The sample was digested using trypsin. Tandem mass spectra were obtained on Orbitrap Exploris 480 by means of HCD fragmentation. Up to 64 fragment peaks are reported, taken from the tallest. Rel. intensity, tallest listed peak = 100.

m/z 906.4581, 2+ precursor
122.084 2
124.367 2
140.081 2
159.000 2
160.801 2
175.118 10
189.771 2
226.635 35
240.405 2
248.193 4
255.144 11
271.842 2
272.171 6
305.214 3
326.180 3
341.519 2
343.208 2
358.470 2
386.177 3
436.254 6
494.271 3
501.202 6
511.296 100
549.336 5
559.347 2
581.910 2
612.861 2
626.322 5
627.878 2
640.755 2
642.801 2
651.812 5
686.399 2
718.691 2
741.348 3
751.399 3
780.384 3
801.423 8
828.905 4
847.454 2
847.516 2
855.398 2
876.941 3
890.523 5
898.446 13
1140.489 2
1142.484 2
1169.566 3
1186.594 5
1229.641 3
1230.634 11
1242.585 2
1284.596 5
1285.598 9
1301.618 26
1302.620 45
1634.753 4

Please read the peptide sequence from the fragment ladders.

The neutral mass calculated from the precursor m/z 906.4581 and charge 2+ is 1810.902 Da.

y ladder as read from the C-terminus, with water plus a proton (19.018) as the base:
y1 175.118: +156.100 = R
y2 272.171: +97.053 = P
y3 343.208: +71.037 = A
y5 511.296: +168.088 = a gap consistent with A + P
y6 626.322: +115.026 = D
y7 741.348: +115.026 = D
From the end of the y ladder to the whole peptide (MH+): 1070.56 = a gap of unknown composition

b-ion series, N-terminus onward, starting at 1.007 (a proton):
b1 436.254: +435.247 = M with the terminal +304.21
b2 549.336: +113.082 = L/I
b3 686.399: +137.063 = H
b4 801.423: +115.024 = D
b? 1186.594: +385.171 = a gap of unknown composition
b? 1301.618: +115.024 = D

Joining the ladders at b 801.423 and y 741.348: 270.15 = a gap consistent with N + R

Together the steps give [TMTpro]-MLHD<gap 270.15>DD<gap 168.088>APR, with each open stretch written as its mass. L = Leu or Ile.

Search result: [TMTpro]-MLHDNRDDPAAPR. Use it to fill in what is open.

270.15 Da is NR, whose residues add up to 270.144.
168.088 Da is PA, whose residues add up to 168.090.
Whole peptide: calculated 1810.907 Da, measured 1810.902.

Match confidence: very high, 99%
Peak annotations: 511.296 [y5], 1301.618 [b8], 898.446 [b5-NH3], 255.144 [y2-NH3], 175.118 [y1], 801.423 [b4], 272.171 [y2], 501.202 [DNRD internal], 436.254 [b1], 626.322 [y6], 1284.596 [b8-NH3], 1186.594 [b7], 549.336 [b2], 305.214 [cleaved tag], 1169.566 [b7-NH3], 386.177 [DNR internal], 326.180 [y3-NH3], 741.348 [y7], 494.271 [y5-NH3], 343.208 [y3], 686.399 [b3], 642.801 [b8-NH3^2]